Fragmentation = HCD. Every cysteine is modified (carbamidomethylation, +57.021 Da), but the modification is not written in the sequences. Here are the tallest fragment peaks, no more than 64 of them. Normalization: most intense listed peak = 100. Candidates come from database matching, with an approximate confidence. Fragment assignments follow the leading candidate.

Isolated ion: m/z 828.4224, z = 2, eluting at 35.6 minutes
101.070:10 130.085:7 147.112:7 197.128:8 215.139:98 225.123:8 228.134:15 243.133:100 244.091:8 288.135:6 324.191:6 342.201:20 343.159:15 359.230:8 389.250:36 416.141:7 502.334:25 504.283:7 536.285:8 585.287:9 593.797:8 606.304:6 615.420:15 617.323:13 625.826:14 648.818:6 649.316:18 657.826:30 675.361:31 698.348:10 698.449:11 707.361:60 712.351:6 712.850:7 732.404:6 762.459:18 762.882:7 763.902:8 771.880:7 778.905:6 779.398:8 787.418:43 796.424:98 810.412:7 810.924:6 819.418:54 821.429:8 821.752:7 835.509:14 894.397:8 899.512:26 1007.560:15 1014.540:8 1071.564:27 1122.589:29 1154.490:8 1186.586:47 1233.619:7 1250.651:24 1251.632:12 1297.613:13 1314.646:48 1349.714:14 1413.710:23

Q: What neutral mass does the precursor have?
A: Taking the proton mass 1.00728 off the m/z and then multiplying by 2 gives 1654.830 Da.

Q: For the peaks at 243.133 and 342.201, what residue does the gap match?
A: They sit 99.068 apart, and that matches valine (V) (residue mass 99.068).

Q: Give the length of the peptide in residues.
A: It contains 14 residues.

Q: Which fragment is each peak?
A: y3 at 389.250, y4 at 502.334, y5 at 615.420, y6 at 762.459, y7 at 899.512, y8 at 1014.540, y9 at 1071.564, y9++ at 536.285, y10 at 1186.586, y10++ at 593.797, y11 at 1314.646, y11++ at 657.826, y12 at 1413.710, y12++ at 707.361, y13++ at 763.902, b2 at 243.133, b3 at 342.201, b5 at 585.287, b8 at 894.397, b12++ at 712.351, b13++ at 762.882, y7-CH4SO at 835.509, y9-CH4SO at 1007.560, y9-CH4SO++ at 504.283, y10-CH4SO at 1122.589, y11-CH4SO at 1250.651, y11-NH3 at 1297.613, y11-CH4SO++ at 625.826, y11-H2O++ at 648.818, y11-NH3++ at 649.316, y12-CH4SO at 1349.714, y12-CH4SO++ at 675.361, y12-H2O++ at 698.348, b2-H2O at 225.123, b3-H2O at 324.191, a2 at 215.139, precursor-CH4SO++ at 796.424, precursor-H2O++ at 819.418, VQ internal at 228.134, QD internal at 244.091, VQD internal at 343.159, QDGD internal at 416.141, immonium Q at 101.070, b12++ isotope at 712.850

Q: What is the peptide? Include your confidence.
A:
- EIVQDGDHM[Oxidation]IIRTL: 99%

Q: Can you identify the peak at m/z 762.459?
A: The ion y6 accounts for m/z 762.459: the last 6 residues (MIIRTL), charge 1+.